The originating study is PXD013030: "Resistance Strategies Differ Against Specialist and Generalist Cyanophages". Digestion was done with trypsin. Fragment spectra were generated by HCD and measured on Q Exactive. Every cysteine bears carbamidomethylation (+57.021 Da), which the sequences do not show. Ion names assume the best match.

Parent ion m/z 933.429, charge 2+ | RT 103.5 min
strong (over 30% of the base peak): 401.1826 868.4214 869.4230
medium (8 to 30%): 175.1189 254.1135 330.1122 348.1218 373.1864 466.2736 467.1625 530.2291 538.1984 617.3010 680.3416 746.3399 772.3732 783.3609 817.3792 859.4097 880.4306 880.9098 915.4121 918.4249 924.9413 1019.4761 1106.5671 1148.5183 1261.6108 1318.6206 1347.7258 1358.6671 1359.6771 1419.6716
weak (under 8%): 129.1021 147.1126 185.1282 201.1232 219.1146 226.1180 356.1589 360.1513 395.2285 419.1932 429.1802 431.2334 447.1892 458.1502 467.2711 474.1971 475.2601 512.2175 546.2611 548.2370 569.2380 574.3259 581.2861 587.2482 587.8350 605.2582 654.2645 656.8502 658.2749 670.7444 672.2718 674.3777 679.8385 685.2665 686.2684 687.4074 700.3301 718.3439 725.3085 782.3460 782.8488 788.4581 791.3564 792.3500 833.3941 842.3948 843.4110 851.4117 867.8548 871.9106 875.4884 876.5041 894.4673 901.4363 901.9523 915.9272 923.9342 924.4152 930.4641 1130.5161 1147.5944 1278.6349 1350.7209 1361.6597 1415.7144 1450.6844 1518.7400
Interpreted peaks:
ion	m/z
y1	175.1189
b3-H2O	330.1122
b3	348.1218
a4	419.1932
b4-H2O	429.1802
y3	431.2334
b4	447.1892
b5-H2O	530.2291
y4	546.2611
b5	548.2370
b6-H2O	587.2482
b6	605.2582
y5	617.3010
b7-H2O	700.3301
b7	718.3439
y6	746.3399
y7	817.3792
y15++	833.3941
parent-CH4SO++	901.4363
y8	918.4249
parent-H2O++	924.4152
y9	1019.4761
y10-H2O	1130.5161
y10	1148.5183
y11	1261.6108
y12	1318.6206
y13	1419.6716
y14	1518.7400
Top candidate: EAM[+15.9949]VTGLETTAEADQQR
Conf.: 99%
Modified residues: oxidation on M3; Theoretical neutral mass: 1864.8473 Da; Share of listed intensity explained: 33%; Backbone bonds with an ion: 14 of 16; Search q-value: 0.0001; Residues whose order the peaks leave open: E1-A2